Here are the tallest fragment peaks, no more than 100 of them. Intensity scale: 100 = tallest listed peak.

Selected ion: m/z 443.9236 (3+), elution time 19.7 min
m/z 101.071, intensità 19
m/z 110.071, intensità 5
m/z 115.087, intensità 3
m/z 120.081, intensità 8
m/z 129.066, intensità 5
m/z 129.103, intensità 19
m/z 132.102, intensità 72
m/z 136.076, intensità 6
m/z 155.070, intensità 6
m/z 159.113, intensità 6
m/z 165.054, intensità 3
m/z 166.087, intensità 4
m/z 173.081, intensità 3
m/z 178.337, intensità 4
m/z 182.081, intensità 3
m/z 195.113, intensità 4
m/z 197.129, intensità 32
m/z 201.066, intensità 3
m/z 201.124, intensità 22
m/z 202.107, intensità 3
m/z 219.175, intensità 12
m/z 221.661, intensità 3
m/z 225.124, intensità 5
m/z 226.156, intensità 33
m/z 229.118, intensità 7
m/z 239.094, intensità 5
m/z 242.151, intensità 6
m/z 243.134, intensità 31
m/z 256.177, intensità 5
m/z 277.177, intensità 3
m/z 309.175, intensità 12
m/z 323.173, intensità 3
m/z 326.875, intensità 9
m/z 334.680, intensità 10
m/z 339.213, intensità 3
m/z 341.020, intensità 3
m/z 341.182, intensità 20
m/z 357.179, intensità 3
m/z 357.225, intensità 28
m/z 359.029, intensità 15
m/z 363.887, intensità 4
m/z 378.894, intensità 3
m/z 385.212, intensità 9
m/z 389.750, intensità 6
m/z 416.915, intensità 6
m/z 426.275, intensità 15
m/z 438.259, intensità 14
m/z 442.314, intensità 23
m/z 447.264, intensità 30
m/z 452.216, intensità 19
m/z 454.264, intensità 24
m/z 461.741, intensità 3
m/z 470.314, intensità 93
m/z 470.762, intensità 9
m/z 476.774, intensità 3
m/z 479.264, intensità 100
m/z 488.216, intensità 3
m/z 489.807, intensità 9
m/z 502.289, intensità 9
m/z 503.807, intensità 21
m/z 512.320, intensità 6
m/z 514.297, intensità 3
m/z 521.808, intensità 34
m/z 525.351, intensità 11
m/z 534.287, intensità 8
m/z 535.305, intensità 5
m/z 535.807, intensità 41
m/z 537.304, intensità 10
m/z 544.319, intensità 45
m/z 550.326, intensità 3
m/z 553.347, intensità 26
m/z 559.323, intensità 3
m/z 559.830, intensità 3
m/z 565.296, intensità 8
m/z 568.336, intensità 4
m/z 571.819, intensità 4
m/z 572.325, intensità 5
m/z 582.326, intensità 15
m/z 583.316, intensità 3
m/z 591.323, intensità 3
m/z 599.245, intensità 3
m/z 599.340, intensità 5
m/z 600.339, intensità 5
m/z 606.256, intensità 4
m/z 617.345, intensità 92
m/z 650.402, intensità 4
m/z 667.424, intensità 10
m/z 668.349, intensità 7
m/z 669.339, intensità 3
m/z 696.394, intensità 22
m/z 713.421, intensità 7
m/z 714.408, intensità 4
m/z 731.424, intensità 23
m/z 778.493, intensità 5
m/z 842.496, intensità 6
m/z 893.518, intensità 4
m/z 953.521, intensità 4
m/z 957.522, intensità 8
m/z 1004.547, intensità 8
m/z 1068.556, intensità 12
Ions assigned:
101.071	immonium Q
120.081	b2-NH3(2+)
132.102	y1
201.124	internal VT
226.156	internal PK
229.118	internal DI
242.151	y2-H2O
243.134	y2-NH3
256.177	b2
309.175	b5(2+)
339.213	b3-H2O
341.182	internal PKD
357.179	internal DIQ
357.225	b3
442.314	a4
454.264	internal PKDI
470.314	b4
479.264	b8(2+)
488.216	internal M(ox)PKD
535.807	b9(2+)
553.347	b5-CH4SO
582.326	internal PKDIQ
591.323	b10-NH3(2+)
599.340	b5-H2O
617.345	b5
650.402	b6-CH4SO
696.394	b6-H2O
713.421	y6
778.493	b7-CH4SO
842.496	b7
893.518	b8-CH4SO
957.522	b8
Rank 1: RVTIM(ox)PKDIQL
Reliability: near certain, 99%
Formula: C58H104N16O17S
Mass error: +0.3 ppm
Explained intensity: 57%
Bonds covered: 8 of 10
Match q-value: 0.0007
Precursor neutral mass: 1328.749 Da
Specificity: one end was not made by the enzyme
Order taken from the database: R1-V2, P6-K7

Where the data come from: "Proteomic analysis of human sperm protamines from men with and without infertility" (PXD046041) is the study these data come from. The origin of the sample is Homo sapiens. The sample: material: sperm; extract: acid-extracted protamines, gel bands of protamine 1 and 2. For digestion, chymotrypsin was used. Acquisition was done on Orbitrap Fusion Lumos.